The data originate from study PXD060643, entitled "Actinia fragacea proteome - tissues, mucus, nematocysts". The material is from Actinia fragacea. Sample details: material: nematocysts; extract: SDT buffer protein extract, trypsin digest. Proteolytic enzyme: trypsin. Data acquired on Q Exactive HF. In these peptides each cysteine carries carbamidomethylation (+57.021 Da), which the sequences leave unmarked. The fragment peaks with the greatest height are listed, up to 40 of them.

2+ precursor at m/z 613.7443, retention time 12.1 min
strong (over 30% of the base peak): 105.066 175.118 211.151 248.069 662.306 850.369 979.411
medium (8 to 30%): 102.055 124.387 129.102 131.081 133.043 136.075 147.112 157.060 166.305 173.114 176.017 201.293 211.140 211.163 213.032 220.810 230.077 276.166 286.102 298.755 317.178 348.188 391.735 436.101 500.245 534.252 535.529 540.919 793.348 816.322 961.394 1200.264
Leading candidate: SCEGMQEETR
Confidence: 99%
Elemental formula: C45H75N15O21S2; Calculated monoisotopic mass: 1225.4703 Da; Precursor mass error: +3.0 ppm; Backbone bonds with an ion: 7 of 9; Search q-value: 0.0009; Protein match: Nodal modulator 3-like (LOC116303117, A0A6P8INP4); Measured neutral mass: 1225.474 Da; Stretches of unproven order: S1-C2
Fragment matches: {"175.118": "y1", "276.166": "y2", "534.252": "y4", "662.306": "y5", "793.348": "y6", "850.369": "y7", "979.411": "y8", "248.069": "b2", "961.394": "y8-H2O", "102.055": "imm(E)", "133.043": "imm(C(cam))"}